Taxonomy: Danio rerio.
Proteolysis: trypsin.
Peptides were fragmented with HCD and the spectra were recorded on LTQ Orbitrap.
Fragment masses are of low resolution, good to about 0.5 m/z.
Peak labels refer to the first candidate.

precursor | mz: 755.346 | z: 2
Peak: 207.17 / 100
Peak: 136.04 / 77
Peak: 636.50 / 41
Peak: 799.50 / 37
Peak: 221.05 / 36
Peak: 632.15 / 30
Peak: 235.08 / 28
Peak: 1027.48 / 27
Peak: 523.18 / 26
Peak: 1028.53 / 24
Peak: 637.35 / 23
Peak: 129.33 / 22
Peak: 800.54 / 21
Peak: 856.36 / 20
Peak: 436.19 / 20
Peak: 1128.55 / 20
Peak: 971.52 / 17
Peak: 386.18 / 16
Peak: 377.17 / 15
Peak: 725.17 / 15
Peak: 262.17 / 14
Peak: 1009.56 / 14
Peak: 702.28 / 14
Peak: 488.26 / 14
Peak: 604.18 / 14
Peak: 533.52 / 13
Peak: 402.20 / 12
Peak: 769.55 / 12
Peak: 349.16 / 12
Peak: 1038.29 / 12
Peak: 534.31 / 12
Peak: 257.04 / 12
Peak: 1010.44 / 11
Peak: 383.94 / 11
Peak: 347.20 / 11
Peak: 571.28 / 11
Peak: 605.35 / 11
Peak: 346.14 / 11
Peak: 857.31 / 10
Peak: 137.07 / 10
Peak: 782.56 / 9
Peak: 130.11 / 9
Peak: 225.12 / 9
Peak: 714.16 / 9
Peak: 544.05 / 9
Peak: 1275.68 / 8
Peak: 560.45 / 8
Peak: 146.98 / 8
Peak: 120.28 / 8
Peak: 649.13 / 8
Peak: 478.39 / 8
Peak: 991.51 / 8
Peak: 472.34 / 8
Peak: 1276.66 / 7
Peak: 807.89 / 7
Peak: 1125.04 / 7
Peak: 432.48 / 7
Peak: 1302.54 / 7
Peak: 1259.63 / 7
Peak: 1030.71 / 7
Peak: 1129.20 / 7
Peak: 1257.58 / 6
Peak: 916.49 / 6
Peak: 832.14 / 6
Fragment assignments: 146.98 y1 +K | 262.17 y2 +D | 349.16 y3 +S | 436.19 y4 +S | 523.18 y5 +S | 636.50 y6 +L | 799.50 y7 +Y | 1027.48 y10 +GNG | 1128.55 y11 +T | 1275.68 y12 +F | 235.08 b2 +AY | 1257.58 y12-H2O | 207.17 a2 | 856.36 y8 or b8-H2O | 136.04 immonium Y | 800.54 y7 iso1 | 1276.66 y12 iso1
Leading candidate: AYFTGNGYLSSSDK (near certain, 99%)
PTMs: none | Theoretical neutral mass: 1508.6783 Da | Backbone bonds with an ion: 10 of 13 | From protein: Laminin alpha 4 (lama4, Q2TJF5) | Position in protein: 1289-1302 | Measured neutral mass: 1508.677 Da